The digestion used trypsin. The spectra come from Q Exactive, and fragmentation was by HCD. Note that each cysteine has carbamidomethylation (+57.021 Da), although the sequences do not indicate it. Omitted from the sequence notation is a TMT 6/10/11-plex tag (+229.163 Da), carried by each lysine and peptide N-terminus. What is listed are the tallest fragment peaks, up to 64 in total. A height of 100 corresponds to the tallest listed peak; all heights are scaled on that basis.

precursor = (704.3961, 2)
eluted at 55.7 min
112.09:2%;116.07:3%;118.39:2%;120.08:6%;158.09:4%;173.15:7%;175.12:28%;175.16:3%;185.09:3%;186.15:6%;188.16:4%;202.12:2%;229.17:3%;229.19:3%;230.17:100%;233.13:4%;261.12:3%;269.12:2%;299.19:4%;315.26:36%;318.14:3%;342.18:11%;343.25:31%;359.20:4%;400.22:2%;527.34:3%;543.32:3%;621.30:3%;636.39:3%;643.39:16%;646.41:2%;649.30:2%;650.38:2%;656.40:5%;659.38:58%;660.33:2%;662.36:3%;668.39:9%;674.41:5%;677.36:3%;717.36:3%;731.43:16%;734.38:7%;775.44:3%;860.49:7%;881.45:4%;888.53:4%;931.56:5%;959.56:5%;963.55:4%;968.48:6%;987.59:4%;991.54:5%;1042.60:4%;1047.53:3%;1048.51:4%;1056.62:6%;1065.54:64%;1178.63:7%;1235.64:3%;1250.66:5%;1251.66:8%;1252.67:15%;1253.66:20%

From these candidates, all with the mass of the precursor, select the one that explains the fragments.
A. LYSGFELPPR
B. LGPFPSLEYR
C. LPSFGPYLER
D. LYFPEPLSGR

Candidate C. Matched b and y ions per candidate: 4 for A, 3 for B, 11 for C and 3 for D.

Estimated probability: 99%
Peak assignments: 230.17 = whole tag, 1065.54 = y9+, 315.26 = a1+, 343.25 = b1+, 175.12 = y1+, 731.43 = b5+, 734.38 = y6+, 968.48 = y8+, 120.08 = imm. F, 991.54 = b7+, 674.41 = b4+, 656.40 = b4-H2O+, 1048.51 = y9-NH3+, 963.55 = a7+, 158.09 = y1-NH3+, 881.45 = y7+, 717.36 = y6-NH3+, 677.36 = y5+, 318.14 = internal GPY, 1047.53 = y9-H2O+, 527.34 = b3+, 112.09 = imm. R-NH3, 646.41 = a4+, 400.22 = y3-NH3+, 660.33 = y5-NH3+, 649.30 = internal PSFGPY